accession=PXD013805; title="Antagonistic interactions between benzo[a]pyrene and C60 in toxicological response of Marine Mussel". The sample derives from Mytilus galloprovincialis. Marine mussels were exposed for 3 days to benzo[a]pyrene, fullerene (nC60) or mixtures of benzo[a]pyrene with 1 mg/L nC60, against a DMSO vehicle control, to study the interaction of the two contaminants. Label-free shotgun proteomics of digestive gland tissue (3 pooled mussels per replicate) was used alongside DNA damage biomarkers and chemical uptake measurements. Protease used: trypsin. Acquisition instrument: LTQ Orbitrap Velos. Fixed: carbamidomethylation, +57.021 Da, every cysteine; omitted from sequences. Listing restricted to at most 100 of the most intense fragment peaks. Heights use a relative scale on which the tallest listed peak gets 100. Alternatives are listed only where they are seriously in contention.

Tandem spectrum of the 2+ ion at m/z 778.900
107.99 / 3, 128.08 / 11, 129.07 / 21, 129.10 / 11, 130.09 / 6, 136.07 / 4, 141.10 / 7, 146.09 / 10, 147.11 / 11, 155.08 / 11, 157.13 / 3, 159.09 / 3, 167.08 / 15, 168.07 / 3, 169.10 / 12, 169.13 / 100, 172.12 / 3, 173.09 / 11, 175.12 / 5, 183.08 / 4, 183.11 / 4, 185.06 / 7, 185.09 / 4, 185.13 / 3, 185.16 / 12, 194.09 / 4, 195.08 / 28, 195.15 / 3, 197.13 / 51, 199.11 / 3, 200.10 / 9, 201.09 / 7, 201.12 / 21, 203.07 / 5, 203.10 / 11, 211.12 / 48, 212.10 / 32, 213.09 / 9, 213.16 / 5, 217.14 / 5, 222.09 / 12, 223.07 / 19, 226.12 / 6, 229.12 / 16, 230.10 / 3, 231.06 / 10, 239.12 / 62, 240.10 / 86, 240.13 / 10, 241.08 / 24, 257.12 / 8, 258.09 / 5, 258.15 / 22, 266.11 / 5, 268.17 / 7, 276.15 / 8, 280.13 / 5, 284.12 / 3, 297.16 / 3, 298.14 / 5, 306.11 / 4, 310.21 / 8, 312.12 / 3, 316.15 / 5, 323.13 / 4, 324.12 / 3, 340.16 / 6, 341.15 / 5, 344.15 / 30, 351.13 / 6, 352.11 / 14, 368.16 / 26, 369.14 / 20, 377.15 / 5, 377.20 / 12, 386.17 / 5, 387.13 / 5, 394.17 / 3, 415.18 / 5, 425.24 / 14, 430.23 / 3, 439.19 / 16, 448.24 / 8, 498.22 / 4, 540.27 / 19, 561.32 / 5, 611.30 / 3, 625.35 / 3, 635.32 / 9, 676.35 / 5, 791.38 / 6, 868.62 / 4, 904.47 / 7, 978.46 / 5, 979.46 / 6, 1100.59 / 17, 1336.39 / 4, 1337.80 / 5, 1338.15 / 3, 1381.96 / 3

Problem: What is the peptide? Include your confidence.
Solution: QQEAPVIDDLATEK [0.99]

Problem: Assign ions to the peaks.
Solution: 129.10 [y_1-H2O], 130.09 [y_1-NH3], 147.11 [y_1], 239.12 [b_2-H2O], 240.10 [b_2-NH3], 257.12 [b_2], 258.15 [y_2-H2O], 268.17 [internal-APV], 276.15 [y_2], 280.13 [internal-EAP-H2O], 298.14 [internal-EAP], 310.21 [internal-PVI], 344.15 [internal-IDD], 368.16 [b_3-H2O], 369.14 [b_3-NH3], 377.20 [y_3], 386.17 [b_3], 415.18 [internal-DDLA], 425.24 [internal-PVID], 430.23 [y_4-H2O], 439.19 [b_4-H2O], 448.24 [y_4], 540.27 [internal-PVIDD], 561.32 [y_5], 635.32 [b_6-H2O], 676.35 [y_6], 791.38 [y_7], 904.47 [y_8], 978.46 [b_9-H2O], 979.46 [b_9-H2O iso1], 1100.59 [y_10]

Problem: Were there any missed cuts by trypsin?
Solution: Missed cleavages: none.

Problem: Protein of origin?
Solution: Spectrin alpha (MGAL_10B045158, A0A8B6D810), residues 973 to 986.

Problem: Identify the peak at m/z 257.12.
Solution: The ion b_2 gives the peak at m/z 257.12; it corresponds to the first 2 residues (QQ), charge 1+.

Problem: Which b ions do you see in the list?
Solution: b2 and b3.